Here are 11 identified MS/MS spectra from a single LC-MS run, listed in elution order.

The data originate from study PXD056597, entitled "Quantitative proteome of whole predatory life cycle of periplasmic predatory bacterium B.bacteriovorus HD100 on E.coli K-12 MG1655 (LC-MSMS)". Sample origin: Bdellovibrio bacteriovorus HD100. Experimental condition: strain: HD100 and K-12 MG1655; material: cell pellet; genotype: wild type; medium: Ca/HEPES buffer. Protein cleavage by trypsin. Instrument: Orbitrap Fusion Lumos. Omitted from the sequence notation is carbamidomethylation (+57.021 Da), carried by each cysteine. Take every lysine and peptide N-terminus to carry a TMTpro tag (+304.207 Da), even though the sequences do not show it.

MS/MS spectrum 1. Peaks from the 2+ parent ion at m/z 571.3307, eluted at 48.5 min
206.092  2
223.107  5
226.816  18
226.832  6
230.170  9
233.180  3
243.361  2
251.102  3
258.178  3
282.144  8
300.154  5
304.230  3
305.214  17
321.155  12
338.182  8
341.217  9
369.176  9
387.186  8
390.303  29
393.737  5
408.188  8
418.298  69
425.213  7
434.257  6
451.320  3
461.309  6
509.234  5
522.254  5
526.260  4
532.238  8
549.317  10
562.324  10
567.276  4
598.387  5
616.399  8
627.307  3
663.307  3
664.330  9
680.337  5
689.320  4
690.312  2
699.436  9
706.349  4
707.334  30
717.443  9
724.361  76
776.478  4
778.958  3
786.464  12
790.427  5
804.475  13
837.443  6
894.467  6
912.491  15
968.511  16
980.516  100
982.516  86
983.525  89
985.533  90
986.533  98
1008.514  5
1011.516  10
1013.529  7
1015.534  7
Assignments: y2 +YR at 338.182, y3 +S at 425.213, y4 +T at 526.260, y5 +T at 627.307, y6 +P at 724.361, b1 +L at 418.298, b3 +PT at 616.399, b4 +T at 717.443, b5 +S at 804.475, y2-NH3 at 321.155, y3-NH3 at 408.188, y4-NH3 at 509.234, y6-H2O at 706.349, y6-NH3 at 707.334, b3-H2O at 598.387, b4-H2O at 699.436, b5-H2O at 786.464, a1 at 390.303, a5 at 776.478, precursor-H2O 2+ at 562.324, int. PTT-H2O at 282.144, int. PTT at 300.154, int. PTTS at 387.186, cleaved tag at 305.214
Proposed sequence: LPTTSYR
Assignment confidence: 99%
Theoretical neutral mass: 1140.6464 Da
Bond coverage: 5 of 6

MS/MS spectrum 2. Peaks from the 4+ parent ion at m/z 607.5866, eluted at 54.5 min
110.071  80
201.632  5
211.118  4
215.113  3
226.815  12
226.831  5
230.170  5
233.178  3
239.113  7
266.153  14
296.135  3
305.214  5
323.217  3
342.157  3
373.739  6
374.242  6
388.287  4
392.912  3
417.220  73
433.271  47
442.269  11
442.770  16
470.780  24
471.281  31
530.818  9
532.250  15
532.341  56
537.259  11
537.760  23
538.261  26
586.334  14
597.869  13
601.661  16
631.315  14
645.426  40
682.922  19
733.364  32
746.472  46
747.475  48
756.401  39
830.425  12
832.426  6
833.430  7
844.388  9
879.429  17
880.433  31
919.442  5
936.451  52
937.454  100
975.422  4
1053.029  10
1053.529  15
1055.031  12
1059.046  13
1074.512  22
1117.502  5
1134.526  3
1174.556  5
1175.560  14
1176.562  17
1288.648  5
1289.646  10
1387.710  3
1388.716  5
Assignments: y3 2+ +ARR at 201.632, y4 2+ +E at 266.153, y9 2+ at 532.250, y10 +A at 1134.526, b1 +Q at 433.271, b5 2+ at 597.869, b7 2+ +VA at 682.922, y7-NH3 at 844.388, y8-NH3 at 975.422, y10-NH3 at 1117.502, cleaved tag at 305.214
Proposed sequence: QKLESVAAMSQDEARR
Assignment confidence: 90%
Theoretical neutral mass: 2426.3197 Da
Bond coverage: 6 of 15
Likely also present: QVLTHGFTVDGQGR (3+), giving y4 at 417.220, b2 at 532.341, y6 at 631.315, b3 at 645.426, b4 at 746.472, y8 at 879.429, y9 at 936.451, y11 at 1174.556

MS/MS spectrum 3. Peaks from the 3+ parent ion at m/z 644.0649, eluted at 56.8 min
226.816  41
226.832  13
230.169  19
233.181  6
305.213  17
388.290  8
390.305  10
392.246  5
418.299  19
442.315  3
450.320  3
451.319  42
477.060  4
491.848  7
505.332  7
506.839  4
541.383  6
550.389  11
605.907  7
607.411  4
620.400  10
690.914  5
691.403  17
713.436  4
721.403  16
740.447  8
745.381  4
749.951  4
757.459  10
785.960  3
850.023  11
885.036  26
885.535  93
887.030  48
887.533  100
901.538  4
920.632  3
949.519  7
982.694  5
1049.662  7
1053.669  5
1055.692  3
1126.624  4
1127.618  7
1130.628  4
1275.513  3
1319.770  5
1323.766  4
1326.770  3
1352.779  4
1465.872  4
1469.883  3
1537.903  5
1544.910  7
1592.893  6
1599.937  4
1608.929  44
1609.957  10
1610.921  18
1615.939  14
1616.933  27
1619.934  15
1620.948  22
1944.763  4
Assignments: y1 +K at 451.319, y2 2+ +K at 442.315, y3 2+ +E at 506.839, y5 2+ +NL at 620.400, y7 2+ +AD at 713.436, b1 +S at 392.246, b2 +L at 505.332, b4 +AD at 691.403, b8 2+ at 740.447, cleaved tag at 305.213
Proposed sequence: SLADNLEKK
Assignment confidence: 90%
Theoretical neutral mass: 1929.1717 Da
Bond coverage: 6 of 8

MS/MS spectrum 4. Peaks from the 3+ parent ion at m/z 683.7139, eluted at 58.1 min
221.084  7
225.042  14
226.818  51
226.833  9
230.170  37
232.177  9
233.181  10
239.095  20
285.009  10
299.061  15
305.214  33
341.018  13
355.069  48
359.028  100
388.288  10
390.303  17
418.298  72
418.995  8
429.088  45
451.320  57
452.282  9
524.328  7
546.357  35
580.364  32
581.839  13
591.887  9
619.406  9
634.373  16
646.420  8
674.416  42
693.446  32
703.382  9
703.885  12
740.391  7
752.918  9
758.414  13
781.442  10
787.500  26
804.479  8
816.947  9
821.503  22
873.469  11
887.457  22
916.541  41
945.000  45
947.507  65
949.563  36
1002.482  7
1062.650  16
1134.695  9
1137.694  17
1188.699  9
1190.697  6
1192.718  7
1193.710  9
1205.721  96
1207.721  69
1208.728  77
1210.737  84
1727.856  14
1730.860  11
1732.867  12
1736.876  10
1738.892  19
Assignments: y6 at 758.414, y7 +E at 887.457, y8 +D at 1002.482, b1 +F at 452.282, b3 2+ +YK at 524.328, b4 2+ +D at 581.839, b6 2+ +EN at 703.382, b7 2+ +V at 752.918, b8 2+ +Q at 816.947, cleaved tag at 305.214, b6 2+ isotope at 703.885
Proposed sequence: FYKDENVQLER
Assignment confidence: 90%
Theoretical neutral mass: 2048.1188 Da
Bond coverage: 7 of 10

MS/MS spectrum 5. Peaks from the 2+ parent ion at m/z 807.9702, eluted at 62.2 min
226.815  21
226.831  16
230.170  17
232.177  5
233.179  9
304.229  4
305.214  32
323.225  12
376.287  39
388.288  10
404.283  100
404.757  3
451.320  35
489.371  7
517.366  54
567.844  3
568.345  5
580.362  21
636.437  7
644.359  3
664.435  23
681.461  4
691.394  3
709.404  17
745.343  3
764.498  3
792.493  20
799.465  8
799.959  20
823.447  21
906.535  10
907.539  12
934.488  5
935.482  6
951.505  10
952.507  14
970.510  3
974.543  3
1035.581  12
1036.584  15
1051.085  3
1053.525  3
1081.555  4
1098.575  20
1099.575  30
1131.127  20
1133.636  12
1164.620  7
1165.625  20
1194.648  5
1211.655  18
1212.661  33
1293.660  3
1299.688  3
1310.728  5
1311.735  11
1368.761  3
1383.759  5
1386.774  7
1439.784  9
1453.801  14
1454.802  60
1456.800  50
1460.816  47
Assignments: y1 +K at 451.320, y2 +E at 580.362, y3 +E at 709.404, y4 +N at 823.447, y5 +Q at 951.505, y6 +F at 1098.575, y7 +I at 1211.655, b1 +V at 404.283, b2 +I at 517.366, b3 +F at 664.435, b4 +Q at 792.493, b5 +N at 906.535, b6 +E at 1035.581, b7 +E at 1164.620, y3-H2O at 691.394, y5-NH3 at 934.488, y6-NH3 at 1081.555, a1 at 376.287, a2 at 489.371, a3 at 636.437, a4 at 764.498, precursor-NH3 2+ at 799.465, cleaved tag at 305.214, b6 isotope at 1036.584
Proposed sequence: VIFQNEEK
Assignment confidence: 99%
Theoretical neutral mass: 1613.9274 Da
Bond coverage: 7 of 7

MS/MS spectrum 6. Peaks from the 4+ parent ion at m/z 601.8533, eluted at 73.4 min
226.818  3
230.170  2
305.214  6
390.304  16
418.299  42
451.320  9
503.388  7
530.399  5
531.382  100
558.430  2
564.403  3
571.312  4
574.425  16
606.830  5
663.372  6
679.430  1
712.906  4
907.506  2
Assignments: y1 +K at 451.320, y2 +L at 564.403, y3 +D at 679.430, b6 at 907.506, b8 2+ +PH at 571.312, b9 2+ +A at 606.830, b10 2+ +L at 663.372, b11 2+ +V at 712.906, cleaved tag at 305.214
Proposed sequence: SIAETTPHALVLSTDLK
Assignment confidence: 90%
Theoretical neutral mass: 2403.3870 Da
Bond coverage: 8 of 16

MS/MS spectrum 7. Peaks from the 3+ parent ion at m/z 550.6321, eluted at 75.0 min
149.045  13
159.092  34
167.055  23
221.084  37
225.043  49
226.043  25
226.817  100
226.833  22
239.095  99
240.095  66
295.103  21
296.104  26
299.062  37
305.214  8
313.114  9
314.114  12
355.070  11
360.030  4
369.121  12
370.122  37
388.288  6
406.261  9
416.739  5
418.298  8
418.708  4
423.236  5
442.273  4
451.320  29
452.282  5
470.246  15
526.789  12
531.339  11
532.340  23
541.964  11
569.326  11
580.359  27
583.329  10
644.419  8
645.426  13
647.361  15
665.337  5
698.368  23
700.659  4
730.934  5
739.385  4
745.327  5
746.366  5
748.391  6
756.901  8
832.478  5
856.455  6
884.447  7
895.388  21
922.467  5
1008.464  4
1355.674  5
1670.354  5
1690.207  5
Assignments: y1 +K at 451.320, y2 +E at 580.359, b1 +T at 406.261, b2 +Y at 569.326, b3 +E at 698.368, b4 +W at 884.447, a4 at 856.455, immonium W at 159.092, cleaved tag at 305.214
Proposed sequence: TYEWWEK
Assignment confidence: 90%
Theoretical neutral mass: 1648.8746 Da
Bond coverage: 6 of 6

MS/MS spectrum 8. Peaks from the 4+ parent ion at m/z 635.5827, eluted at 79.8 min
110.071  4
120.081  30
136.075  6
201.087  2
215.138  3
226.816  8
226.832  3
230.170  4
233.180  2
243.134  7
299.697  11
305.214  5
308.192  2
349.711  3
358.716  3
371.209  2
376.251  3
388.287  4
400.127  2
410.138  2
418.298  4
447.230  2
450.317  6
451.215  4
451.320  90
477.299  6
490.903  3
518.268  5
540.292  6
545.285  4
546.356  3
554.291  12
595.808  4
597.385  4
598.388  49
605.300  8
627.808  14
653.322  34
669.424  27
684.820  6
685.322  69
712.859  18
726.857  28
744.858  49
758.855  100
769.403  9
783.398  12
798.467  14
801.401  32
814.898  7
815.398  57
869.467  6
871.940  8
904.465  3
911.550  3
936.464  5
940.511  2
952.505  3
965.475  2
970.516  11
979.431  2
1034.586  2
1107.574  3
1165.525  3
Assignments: y4 at 447.230, y5 +A at 518.268, y6 +S at 605.300, y9 +ENM at 979.431, y11 +SV at 1165.525, b1 +L at 418.298, b2 +Q at 546.356, b7 at 1034.586, y14-NH3 2+ at 744.858, cleaved tag at 305.214
Proposed sequence: LQSTVSNIQVSVENMSAANSR
Assignment confidence: 90%
Theoretical neutral mass: 2538.3033 Da
Bond coverage: 8 of 20

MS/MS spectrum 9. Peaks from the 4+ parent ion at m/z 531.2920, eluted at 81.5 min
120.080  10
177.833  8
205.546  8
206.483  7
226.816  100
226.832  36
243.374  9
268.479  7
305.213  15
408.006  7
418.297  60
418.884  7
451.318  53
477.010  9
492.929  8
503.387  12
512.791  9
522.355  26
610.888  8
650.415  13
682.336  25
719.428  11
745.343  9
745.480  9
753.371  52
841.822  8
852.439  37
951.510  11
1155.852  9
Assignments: y1 +K at 451.318, y2 +A at 522.355, y4 +GA at 650.415, y8 2+ at 512.791, b3 +DFD at 682.336, b4 +A at 753.371, b5 +V at 852.439, b6 +V at 951.510, immonium F at 120.080, cleaved tag at 305.213
Proposed sequence: DFDAVVFPGGYGAAK
Assignment confidence: 99%
Theoretical neutral mass: 2121.1392 Da
Bond coverage: 8 of 14

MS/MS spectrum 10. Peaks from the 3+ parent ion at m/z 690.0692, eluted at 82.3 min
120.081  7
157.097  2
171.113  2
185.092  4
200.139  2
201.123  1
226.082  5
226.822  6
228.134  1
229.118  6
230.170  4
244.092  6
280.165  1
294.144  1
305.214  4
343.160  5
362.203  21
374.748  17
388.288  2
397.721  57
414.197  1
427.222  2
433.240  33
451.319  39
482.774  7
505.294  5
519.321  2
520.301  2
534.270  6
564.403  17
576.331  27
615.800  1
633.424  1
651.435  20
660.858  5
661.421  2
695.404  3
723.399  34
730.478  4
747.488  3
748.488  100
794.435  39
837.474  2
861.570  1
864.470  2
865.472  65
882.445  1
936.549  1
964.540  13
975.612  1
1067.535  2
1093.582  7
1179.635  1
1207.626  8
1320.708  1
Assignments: y1 +K at 451.319, y2 +I at 564.403, y3 +S at 651.435, y4 +P at 748.488, y4 2+ at 374.748, y5 +I at 861.570, y6 +N at 975.612, b2 +AE at 505.294, b3 +A at 576.331, b4 +F at 723.399, b5 +A at 794.435, b6 +A at 865.472, b7 +V at 964.540, b8 +E at 1093.582, b9 +N at 1207.626, b10 +I at 1320.708, y3-H2O at 633.424, y4-H2O at 730.478, a4 at 695.404, a6 at 837.474, a7 at 936.549, a9 at 1179.635, int. PS-CO at 157.097, int. AV at 171.113, int. PS at 185.092, int. NI-CO at 200.139, int. SI at 201.123, int. EN-H2O at 226.082, int. NI at 228.134, int. VE at 229.118, int. EN at 244.092, int. VEN at 343.160, int. AVEN at 414.197, immonium F at 120.081, cleaved tag at 305.214
Proposed sequence: AEAFAAVENIPSIK
Assignment confidence: 99%
Theoretical neutral mass: 2067.1861 Da
Bond coverage: 12 of 13

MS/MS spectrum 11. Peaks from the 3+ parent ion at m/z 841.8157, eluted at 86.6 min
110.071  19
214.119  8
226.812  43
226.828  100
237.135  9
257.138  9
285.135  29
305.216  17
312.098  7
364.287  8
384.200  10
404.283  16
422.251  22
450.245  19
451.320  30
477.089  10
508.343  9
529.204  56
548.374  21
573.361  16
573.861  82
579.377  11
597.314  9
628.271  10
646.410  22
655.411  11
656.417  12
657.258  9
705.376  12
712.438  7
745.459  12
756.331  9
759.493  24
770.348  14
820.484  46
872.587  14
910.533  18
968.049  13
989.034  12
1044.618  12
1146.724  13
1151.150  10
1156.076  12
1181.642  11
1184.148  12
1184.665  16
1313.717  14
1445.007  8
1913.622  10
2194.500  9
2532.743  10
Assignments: y7 at 1146.724, y7 2+ at 573.861, b1 +V at 404.283, b3 +IE at 646.410, b4 +I at 759.493, b7 +IGD at 1044.618, precursor-CH4SO 3+ at 820.484, cleaved tag at 305.216
Proposed sequence: VIEIIGDAM(+15.99)DPLTDLKR
Assignment confidence: 90%
Theoretical neutral mass: 2522.4275 Da
Bond coverage: 5 of 16